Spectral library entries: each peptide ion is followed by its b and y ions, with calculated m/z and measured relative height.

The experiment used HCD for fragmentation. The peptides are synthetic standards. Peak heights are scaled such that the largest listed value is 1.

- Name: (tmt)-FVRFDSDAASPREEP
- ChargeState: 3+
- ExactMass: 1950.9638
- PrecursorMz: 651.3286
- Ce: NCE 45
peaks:
(116.071 0.550) [y1+]
(316.708 0.380) [b3++]
(377.239 0.520) [b1+]
(447.755 0.670) [b5++]
(476.307 0.450) [b2+]
(530.257 0.100) [y4+]
(548.785 1.000) [b7++]
(584.303 0.430) [b8++]
(619.822 0.290) [b9++]
(627.310 0.290) [y5+]
(663.338 0.230) [b10++]
(714.342 0.200) [y6+]
(785.379 0.230) [y7+]
(856.416 0.530) [y8+]
(894.503 0.060) [b5+]
(971.443 0.100) [y9+]
(1058.475 0.220) [y10+]
(1096.562 0.100) [b7+]
(1320.570 0.070) [y12+]

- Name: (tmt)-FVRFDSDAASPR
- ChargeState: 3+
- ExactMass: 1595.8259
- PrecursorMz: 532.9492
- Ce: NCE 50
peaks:
(175.119 0.918) [y1+]
(272.172 0.360) [y2+]
(316.708 0.151) [b3++]
(359.204 0.128) [y3+]
(377.239 0.814) [b1+]
(430.241 0.267) [y4+]
(447.755 0.395) [b5++]
(476.307 0.395) [b2+]
(491.271 0.070) [b6++]
(501.278 0.860) [y5+]
(548.785 1.000) [b7++]
(584.303 0.151) [b8++]
(616.305 0.105) [y6+]
(619.822 0.047) [b9++]
(703.337 0.326) [y7+]
(818.364 0.058) [y8+]
(965.432 0.070) [y9+]
(1096.562 0.058) [b7+]

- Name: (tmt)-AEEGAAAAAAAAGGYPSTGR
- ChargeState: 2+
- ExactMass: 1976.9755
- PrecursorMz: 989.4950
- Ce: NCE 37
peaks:
(175.119 0.340) [y1+]
(232.140 0.150) [y2+]
(301.207 0.740) [b1+]
(333.188 0.100) [y3+]
(420.220 0.050) [y4+]
(430.250 1.000) [b2+]
(517.273 0.690) [y5+]
(559.292 0.760) [b3+]
(616.314 0.580) [b4+]
(680.336 0.130) [y6+]
(687.351 0.930) [b5+]
(737.358 0.130) [y7+]
(758.388 0.850) [b6+]
(794.379 0.310) [y8+]
(829.425 0.840) [b7+]
(865.416 0.310) [y9+]
(900.462 0.650) [b8+]
(936.453 0.260) [y10+]
(971.500 0.470) [b9+]
(1007.490 0.270) [y11+]
(1042.537 0.350) [b10+]
(1078.528 0.360) [y12+]
(1113.574 0.230) [b11+]
(1149.565 0.400) [y13+]
(1184.611 0.140) [b12+]
(1220.602 0.400) [y14+]
(1241.632 0.070) [b13+]
(1291.639 0.320) [y15+]
(1298.654 0.130) [b14+]
(1419.698 0.340) [y17+]
(1461.717 0.060) [b15+]
(1548.740 0.180) [y18+]
(1677.783 0.100) [y19+]
(1803.871 0.030) [b19+]

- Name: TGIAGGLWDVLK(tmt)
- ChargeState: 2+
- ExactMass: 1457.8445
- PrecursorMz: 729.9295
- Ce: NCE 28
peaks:
(159.076 0.030) [b2+]
(272.160 0.280) [b3+]
(343.198 0.120) [b4+]
(376.276 0.500) [y1+]
(400.219 0.040) [b5+]
(457.241 0.180) [b6+]
(489.360 0.570) [y2+]
(570.325 0.240) [b7+]
(588.428 0.300) [y3+]
(594.353 0.110) [y9++]
(650.895 0.040) [y10++]
(703.455 0.670) [y4+]
(756.404 0.120) [b8+]
(871.431 0.080) [b9+]
(889.534 1.000) [y5+]
(970.499 0.130) [b10+]
(1002.619 0.210) [y6+]
(1059.640 0.210) [y7+]
(1083.583 0.040) [b11+]
(1116.661 0.420) [y8+]
(1187.699 0.190) [y9+]

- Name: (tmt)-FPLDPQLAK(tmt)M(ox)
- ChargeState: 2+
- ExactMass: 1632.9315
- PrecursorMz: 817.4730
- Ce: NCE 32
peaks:
(166.053 0.010) [y1+]
(377.239 0.560) [b1+]
(466.775 0.020) [y6++]
(474.291 0.020) [b2+]
(523.311 0.030) [y2+]
(587.375 0.050) [b3+]
(594.348 0.040) [y3+]
(629.357 0.040) [y9++]
(702.402 1.000) [b4+]
(707.432 0.030) [y4+]
(734.950 0.170) [b9++]
(927.514 0.030) [b6+]
(932.544 0.440) [y6+]
(1040.598 0.040) [b7+]
(1047.571 0.030) [y7+]
(1111.635 0.030) [b8+]
(1160.655 0.010) [y8+]
(1257.707 0.170) [y9+]

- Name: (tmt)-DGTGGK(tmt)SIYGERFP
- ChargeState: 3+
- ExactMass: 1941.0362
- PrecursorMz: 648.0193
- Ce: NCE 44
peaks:
(116.071 0.510) [y1+]
(263.139 0.120) [y2+]
(345.197 1.000) [b1+]
(402.219 0.170) [b2+]
(419.240 0.250) [y3+]
(487.787 0.230) [b6++]
(503.266 0.090) [b3+]
(531.303 0.390) [b7++]
(548.283 0.040) [y4+]
(560.288 0.080) [b4+]
(587.845 0.230) [b8++]
(605.304 0.110) [y5+]
(617.309 0.080) [b5+]
(697.888 0.090) [b10++]
(762.409 0.140) [b11++]
(768.367 0.090) [y6+]
(770.920 0.100) [y12++]
(881.452 0.060) [y7+]
(968.484 0.080) [y8+]

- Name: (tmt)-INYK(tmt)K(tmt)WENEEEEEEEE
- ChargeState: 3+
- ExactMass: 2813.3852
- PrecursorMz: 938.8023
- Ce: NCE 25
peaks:
(148.060 0.462) [y1+]
(277.103 0.308) [y2+]
(343.254 0.231) [b1+]
(406.146 0.154) [y3+]
(489.313 0.077) [b4++]
(535.188 0.154) [y4+]
(667.942 0.385) [b5++]
(825.503 0.692) [b7++]
(882.524 0.308) [b8++]
(947.046 0.462) [b9++]
(1011.567 0.385) [b10++]
(1076.088 0.538) [b11++]
(1140.609 0.769) [b12++]
(1205.131 0.769) [b13++]
(1236.576 0.154) [y15++]
(1269.652 1.000) [b14++]
(1334.173 0.231) [b15++]

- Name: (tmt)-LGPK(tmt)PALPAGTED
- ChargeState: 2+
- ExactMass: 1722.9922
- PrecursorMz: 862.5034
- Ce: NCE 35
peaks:
(263.087 0.040) [y2+]
(343.254 0.190) [b1+]
(364.135 0.020) [y3+]
(400.276 0.100) [b2+]
(421.157 0.020) [y4+]
(492.194 0.020) [y5+]
(511.842 0.640) [b6++]
(568.384 1.000) [b7++]
(589.246 0.360) [y6+]
(616.910 0.060) [b8++]
(652.429 0.260) [b9++]
(680.939 0.180) [b10++]
(702.330 0.040) [y7+]
(731.463 0.120) [b11++]
(795.985 0.100) [b12++]
(854.586 0.130) [b4+]
(870.420 0.040) [y9+]
(951.639 0.020) [b5+]
(1022.676 0.140) [b6+]
(1135.760 0.180) [b7+]
(1324.731 0.010) [y11+]
(1381.752 0.040) [y12+]

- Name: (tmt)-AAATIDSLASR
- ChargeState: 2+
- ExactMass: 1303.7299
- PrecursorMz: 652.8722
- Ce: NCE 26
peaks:
(175.119 0.160) [y1+]
(262.151 0.020) [y2+]
(301.207 0.230) [b1+]
(333.188 0.030) [y3+]
(372.244 0.140) [b2+]
(443.282 0.100) [b3+]
(446.272 0.030) [y4+]
(533.304 1.000) [y5+]
(544.329 0.080) [b4+]
(648.331 0.050) [y6+]
(657.413 0.060) [b5+]
(761.415 0.040) [y7+]
(772.440 0.940) [b6+]
(859.472 0.130) [b7+]
(862.463 0.100) [y8+]
(933.500 0.140) [y9+]
(972.556 0.090) [b8+]
(1004.537 0.240) [y10+]
(1043.593 0.120) [b9+]
(1130.625 0.070) [b10+]

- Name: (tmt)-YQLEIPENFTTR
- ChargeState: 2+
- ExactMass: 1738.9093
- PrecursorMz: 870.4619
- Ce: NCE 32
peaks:
(175.119 0.260) [y1+]
(276.167 0.030) [y2+]
(377.214 0.030) [y3+]
(393.234 0.520) [b1+]
(521.292 0.540) [b2+]
(524.283 0.040) [y4+]
(634.376 0.260) [b3+]
(638.326 0.320) [y5+]
(763.419 1.000) [b4+]
(767.368 0.030) [y6+]
(864.421 0.760) [y7+]
(876.503 1.000) [b5+]
(973.556 0.030) [b6+]
(977.505 0.420) [y8+]
(1102.598 0.160) [b7+]
(1106.548 0.350) [y9+]
(1216.641 0.090) [b8+]
(1219.632 0.350) [y10+]
(1347.690 0.340) [y11+]
(1363.710 0.060) [b9+]
(1464.757 0.030) [b10+]
(1565.805 0.070) [b11+]

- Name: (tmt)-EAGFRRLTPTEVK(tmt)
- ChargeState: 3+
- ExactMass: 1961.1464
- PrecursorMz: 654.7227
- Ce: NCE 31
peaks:
(359.213 0.180) [b1+]
(376.276 0.260) [y1+]
(401.747 0.050) [y5++]
(430.250 0.040) [b2+]
(473.775 0.180) [b6++]
(475.344 0.220) [y2+]
(487.271 0.030) [b3+]
(530.317 0.080) [b7++]
(580.841 0.080) [b8++]
(586.864 0.240) [y8++]
(604.387 0.080) [y3+]
(664.914 0.040) [y9++]
(744.412 0.230) [b11++]
(766.959 0.040) [y11++]
(790.441 0.080) [b5+]
(793.946 0.120) [b12++]
(802.487 0.380) [y5+]
(903.535 1.000) [y6+]
(1016.619 0.060) [y7+]

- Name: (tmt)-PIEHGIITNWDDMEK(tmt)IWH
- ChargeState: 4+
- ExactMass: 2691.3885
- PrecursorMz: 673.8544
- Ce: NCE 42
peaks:
(156.077 0.650) [y1+]
(342.156 0.130) [y2+]
(353.708 0.700) [b4++]
(382.219 1.000) [b5++]
(438.761 0.180) [b6++]
(440.307 0.160) [b2+]
(455.240 0.020) [y3+]
(495.303 0.050) [b7++]
(545.827 0.010) [b8++]
(569.350 0.620) [b3+]
(602.848 0.030) [b9++]
(706.409 0.060) [b4+]
(763.430 0.130) [b5+]
(812.498 0.020) [y4+]
(846.447 0.020) [b17+++]
(876.514 0.050) [b6+]
(941.541 0.020) [y5+]
(989.598 0.010) [b7+]
(1072.581 0.010) [y6+]
(1302.635 0.010) [y8+]

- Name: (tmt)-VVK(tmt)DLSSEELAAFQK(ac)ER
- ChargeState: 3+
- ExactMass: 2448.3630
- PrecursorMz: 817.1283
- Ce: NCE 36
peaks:
(175.119 0.360) [y1+]
(329.239 0.250) [b1+]
(393.286 0.100) [b3++]
(428.307 0.070) [b2+]
(450.800 1.000) [b4++]
(474.267 0.080) [y3+]
(507.342 0.150) [b5++]
(550.858 0.130) [b6++]
(594.374 0.130) [b7++]
(602.326 0.110) [y4+]
(658.895 0.390) [b8++]
(723.416 0.890) [b9++]
(749.394 0.150) [y5+]
(779.958 0.380) [b10++]
(815.477 0.350) [b11++]
(820.431 0.270) [y6+]
(850.995 0.190) [b12++]
(891.468 0.320) [y7+]
(1004.552 0.130) [y8+]
(1011.539 0.080) [y15++]
(1061.073 0.160) [y16++]
(1133.595 0.160) [y9+]
(1138.133 0.060) [b16++]
(1349.670 0.080) [y11+]
(1436.702 0.080) [y12+]